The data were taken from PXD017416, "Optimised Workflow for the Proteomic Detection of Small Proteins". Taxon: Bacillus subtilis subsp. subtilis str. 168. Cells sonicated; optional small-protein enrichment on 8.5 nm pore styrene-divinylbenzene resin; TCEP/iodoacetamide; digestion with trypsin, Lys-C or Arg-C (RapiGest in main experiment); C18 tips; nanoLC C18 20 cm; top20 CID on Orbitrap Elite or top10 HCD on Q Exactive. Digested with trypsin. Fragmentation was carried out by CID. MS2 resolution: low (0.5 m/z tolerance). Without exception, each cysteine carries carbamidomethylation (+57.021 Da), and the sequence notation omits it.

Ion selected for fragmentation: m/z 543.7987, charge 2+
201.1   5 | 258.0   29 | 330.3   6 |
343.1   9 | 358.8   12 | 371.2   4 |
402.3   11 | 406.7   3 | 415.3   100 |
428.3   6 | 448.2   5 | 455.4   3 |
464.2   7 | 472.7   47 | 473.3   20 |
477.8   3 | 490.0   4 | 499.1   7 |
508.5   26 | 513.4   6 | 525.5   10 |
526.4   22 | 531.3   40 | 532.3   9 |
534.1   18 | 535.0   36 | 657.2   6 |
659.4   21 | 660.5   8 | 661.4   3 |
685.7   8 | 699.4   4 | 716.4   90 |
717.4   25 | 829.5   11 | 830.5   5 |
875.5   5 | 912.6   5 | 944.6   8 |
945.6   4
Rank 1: AADLGKENIR [confident, 99%]
Theoretical neutral mass: 1085.5829 Da
Bond coverage: 8 of 9
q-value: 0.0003
Protein: Enoyl-[acyl-carrier-protein] reductase [NADH] FabI (fabI, P54616)
Species: Bacillus subtilis
Neutral mass: 1085.583 Da
Cleavage: one end was not made by the enzyme
Assignments:
y7++: 415.3
y6+: 716.4
y8++: 472.7
y4+: 531.3
precursor-H2O++: 535.0
b3+: 258.0
y9++: 508.5
y6+ iso1: 717.4
y5+: 659.4
y6++: 358.8
y3+: 402.3
y7+: 829.5
a4+ or b7++: 343.1
y4+ iso1: 532.3
y8+: 944.6
y5+ iso1: 660.5
y5++: 330.3
b5+: 428.3
y4-H2O+: 513.4
y7+ iso1: 830.5
b9+: 912.6
y6-NH3+: 699.4
b4+: 371.2
y8+ iso1: 945.6